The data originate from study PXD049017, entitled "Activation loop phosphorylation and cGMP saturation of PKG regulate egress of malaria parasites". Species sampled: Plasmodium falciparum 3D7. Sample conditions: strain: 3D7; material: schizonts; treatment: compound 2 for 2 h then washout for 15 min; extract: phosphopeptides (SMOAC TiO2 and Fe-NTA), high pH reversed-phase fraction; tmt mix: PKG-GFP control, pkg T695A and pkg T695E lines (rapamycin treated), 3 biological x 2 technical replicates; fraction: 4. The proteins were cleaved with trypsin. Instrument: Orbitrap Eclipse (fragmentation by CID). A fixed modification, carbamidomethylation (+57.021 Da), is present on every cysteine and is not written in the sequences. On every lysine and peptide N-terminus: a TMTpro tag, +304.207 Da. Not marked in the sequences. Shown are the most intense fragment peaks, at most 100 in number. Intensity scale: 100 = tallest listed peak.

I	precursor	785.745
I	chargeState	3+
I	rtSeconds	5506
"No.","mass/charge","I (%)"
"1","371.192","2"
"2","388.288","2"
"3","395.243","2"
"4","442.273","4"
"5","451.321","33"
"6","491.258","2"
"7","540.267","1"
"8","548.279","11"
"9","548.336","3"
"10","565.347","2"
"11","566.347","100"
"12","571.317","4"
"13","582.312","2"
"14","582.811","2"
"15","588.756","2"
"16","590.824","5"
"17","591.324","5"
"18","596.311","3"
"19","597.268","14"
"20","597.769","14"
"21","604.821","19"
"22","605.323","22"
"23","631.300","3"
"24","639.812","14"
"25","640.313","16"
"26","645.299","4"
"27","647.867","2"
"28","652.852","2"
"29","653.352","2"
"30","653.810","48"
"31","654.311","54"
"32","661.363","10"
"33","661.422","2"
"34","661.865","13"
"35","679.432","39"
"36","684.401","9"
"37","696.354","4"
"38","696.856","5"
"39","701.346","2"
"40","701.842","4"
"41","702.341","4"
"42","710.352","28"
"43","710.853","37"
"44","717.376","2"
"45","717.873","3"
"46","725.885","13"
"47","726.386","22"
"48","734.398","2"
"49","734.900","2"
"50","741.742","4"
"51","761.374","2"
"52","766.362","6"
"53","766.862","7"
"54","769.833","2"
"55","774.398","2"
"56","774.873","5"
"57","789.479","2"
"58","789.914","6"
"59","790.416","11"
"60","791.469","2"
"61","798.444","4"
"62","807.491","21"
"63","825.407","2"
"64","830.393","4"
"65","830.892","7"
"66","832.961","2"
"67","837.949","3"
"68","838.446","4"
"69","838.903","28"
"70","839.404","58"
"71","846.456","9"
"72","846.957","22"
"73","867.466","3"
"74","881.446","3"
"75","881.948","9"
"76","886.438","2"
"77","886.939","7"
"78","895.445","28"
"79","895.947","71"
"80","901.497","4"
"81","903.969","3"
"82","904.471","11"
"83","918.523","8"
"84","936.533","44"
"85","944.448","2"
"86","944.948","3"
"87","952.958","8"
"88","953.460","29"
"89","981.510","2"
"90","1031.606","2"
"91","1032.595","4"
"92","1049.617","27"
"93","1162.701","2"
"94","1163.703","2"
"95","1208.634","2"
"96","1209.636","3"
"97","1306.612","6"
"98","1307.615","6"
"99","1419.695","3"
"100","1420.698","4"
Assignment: HEINS[+79.9663]NNIIEQLDK 0.99
Theoretical neutral mass: 2354.2128 Da
Share of listed intensity explained: 72%
Backbone bonds with an ion: 11 of 13
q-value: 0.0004
From protein: Uncharacterized protein (PF3D7_1207000, Q8I5X5)
Location: 2580-2593
Species: Plasmodium falciparum
Stretches of unproven order: S5-N7
Identified fragments:
y1: 451.321
y2: 566.347
y3: 679.432
y4: 807.491
y5: 936.533
y6: 1049.617
y7: 1162.701
b1: 442.273
b2: 571.317
b3: 684.401
b4: 798.444
b7^2: 597.268
b8: 1306.612
b8^2: 653.810
b9: 1419.695
b9^2: 710.352
b10^2: 774.873
b11^2: 838.903
b12^2: 895.445
b13^2: 952.958
y2-H2O: 548.336
y3-H2O: 661.422
y4-H2O: 789.479
y4-H2O^2: 395.243
y5-H2O: 918.523
y6-H2O: 1031.606
y6-NH3: 1032.595
b5-H3PO4: 867.466
b6-H3PO4: 981.510
b6-H3PO4^2: 491.258
b7-H3PO4^2: 548.279
b7-NH3^2: 588.756
b8-H3PO4: 1208.634
b8-H3PO4^2: 604.821
b8-NH3^2: 645.299
b9-H3PO4^2: 661.363
b9-H2O^2: 701.346
b9-NH3^2: 701.842
b10-H3PO4^2: 725.885
b10-NH3^2: 766.362
b11-H3PO4^2: 789.914
b11-NH3^2: 830.393
b12-H3PO4^2: 846.456
b12-H2O^2: 886.438
b12-NH3^2: 886.939
b13-H3PO4^2: 903.969
b13-NH3^2: 944.448
internal IEQ: 371.192
b7^2 isotope: 597.769
b8-H3PO4^2 isotope: 605.323
b8^2 isotope: 654.311
b9-H3PO4^2 isotope: 661.865
b9-NH3^2 isotope: 702.341
b9^2 isotope: 710.853
b10-H3PO4^2 isotope: 726.386
b10-NH3^2 isotope: 766.862
b11-H3PO4^2 isotope: 790.416
b11-NH3^2 isotope: 830.892
b13-NH3^2 isotope: 944.948
y7 isotope: 1163.703
b8-H3PO4 isotope: 1209.636
b8 isotope: 1307.615
b9 isotope: 1420.698